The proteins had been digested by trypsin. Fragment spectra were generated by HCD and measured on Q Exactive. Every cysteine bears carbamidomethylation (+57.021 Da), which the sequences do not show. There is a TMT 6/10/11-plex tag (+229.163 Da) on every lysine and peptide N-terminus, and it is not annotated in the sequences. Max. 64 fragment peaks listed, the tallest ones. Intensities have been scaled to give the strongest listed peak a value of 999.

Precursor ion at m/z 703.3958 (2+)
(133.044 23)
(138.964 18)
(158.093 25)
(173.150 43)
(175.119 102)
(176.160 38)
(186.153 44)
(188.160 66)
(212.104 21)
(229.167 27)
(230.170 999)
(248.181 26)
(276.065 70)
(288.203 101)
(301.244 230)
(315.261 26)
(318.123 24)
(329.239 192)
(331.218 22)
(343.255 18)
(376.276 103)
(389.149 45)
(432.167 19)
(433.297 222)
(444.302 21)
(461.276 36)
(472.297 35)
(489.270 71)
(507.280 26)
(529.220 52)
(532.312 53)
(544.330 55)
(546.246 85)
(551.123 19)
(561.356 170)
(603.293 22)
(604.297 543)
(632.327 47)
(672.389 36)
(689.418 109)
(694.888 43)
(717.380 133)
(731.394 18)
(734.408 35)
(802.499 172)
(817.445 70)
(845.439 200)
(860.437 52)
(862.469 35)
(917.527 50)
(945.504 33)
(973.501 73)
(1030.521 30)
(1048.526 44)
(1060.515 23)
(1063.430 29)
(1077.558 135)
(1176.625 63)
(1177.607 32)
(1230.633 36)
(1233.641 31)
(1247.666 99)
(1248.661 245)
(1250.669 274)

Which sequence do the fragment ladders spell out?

Precursor m/z 703.3958, charge 2+, neutral mass 1404.777 Da.

y ladder, read from the C-terminal end, beginning with water plus a proton (19.018):
y1 376.276: +357.258 = K(+229.16)
y2 433.297: +57.021 = G
y3 561.356: +128.059 = Q
y4 689.418: +128.062 = Q
y5 802.499: +113.081 = L/I
y6 917.527: +115.028 = D
y7 1077.558: +160.031 = C(+57.02)
Last y ion to whole peptide (MH+): 328.23 = V with the terminal +229.16

b ions: N-terminus first, starting mass one proton (1.007):
b1 329.239: +328.232 = V with the terminal +229.16
b2 489.270: +160.031 = C(+57.02)
b3 604.297: +115.027 = D
b4 717.380: +113.083 = L/I
b5 845.439: +128.059 = Q
b6 973.501: +128.062 = Q
b7 1030.521: +57.020 = G
From the final b ion to the whole peptide (MH+ minus water): 357.25 = K(+229.16)

Peptide matched to the spectrum: VCDLQQGK, computed mass 1404.780 Da. The mass differences alone cannot distinguish L from I.

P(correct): 99%
Ions assigned:
C(cam) immonium 133.044
tag ion 230.170
internal CD 276.065
a1 301.244
b1 329.239
y1 376.276
internal CDL 389.149
y2 433.297
a2 461.276
b2 489.270
y3-NH3 544.330
y3 561.356
b3 604.297
y4-NH3 672.389
y4 689.418
p-NH3^2+ 694.888
b4 717.380
y5 802.499
a5 817.445
b5 845.439
y6 917.527
a6 945.504
b6 973.501
b7 1030.521
y7 1077.558